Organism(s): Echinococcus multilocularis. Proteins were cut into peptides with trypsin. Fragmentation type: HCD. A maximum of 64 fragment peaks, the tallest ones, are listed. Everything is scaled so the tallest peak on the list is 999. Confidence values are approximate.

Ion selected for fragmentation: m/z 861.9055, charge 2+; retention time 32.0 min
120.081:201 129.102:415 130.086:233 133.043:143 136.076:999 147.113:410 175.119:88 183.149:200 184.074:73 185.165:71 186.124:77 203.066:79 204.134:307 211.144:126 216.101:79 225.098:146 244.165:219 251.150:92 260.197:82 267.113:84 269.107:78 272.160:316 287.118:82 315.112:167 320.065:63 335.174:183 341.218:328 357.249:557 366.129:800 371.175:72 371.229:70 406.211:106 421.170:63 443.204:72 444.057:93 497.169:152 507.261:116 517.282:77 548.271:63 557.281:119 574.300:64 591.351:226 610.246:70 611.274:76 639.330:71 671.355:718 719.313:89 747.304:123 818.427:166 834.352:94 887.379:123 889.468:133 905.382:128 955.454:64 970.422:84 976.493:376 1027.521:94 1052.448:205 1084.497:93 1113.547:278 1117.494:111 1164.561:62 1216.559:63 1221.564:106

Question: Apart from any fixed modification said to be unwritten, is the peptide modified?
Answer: Yes, it bears carbamidomethylation on C12.

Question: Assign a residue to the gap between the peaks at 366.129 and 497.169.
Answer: Gap: 131.040 | Match: methionine (M) | Residue mass: 131.040

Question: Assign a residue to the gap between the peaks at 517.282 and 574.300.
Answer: With a residue mass of 57.021, glycine (G) matches the gap of 57.018.

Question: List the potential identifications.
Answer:
#1 SDYMLHSAFPGC[Carbamidomethyl]PLK [near certain]

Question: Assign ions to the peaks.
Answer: immonium F (120.081), y1-H2O (129.102), y1-NH3 (130.086), immonium C(cam) (133.043), immonium Y (136.076), y1 (147.113), internal PL-CO (183.149), b2 (203.066), internal PL (211.144), internal HS (225.098), internal LH (251.150), y2 (260.197), internal PGC[Carbamidomethyl] (315.112), y3 (357.249), b3 (366.129), internal C[Carbamidomethyl]PL (371.175), internal HSAF (443.204), b4 (497.169), y4 (517.282), y10-H2O 2+ (548.271), y10 2+ (557.281), y5 (574.300), b5 (610.246), y6 (671.355), a6 (719.313), b6 (747.304), y7 (818.427), b7 (834.352), b8-H2O (887.379), y8 (889.468), b8 (905.382), y9 (976.493), b9 (1052.448), y10 (1113.547)

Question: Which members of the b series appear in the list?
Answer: b2, b3, b4, b5, b6, b7, b8 and b9.

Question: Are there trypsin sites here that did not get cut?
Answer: None present.

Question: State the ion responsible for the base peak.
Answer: The ion observed at m/z 136.076 is immonium Y. It represents the immonium ion of tyrosine.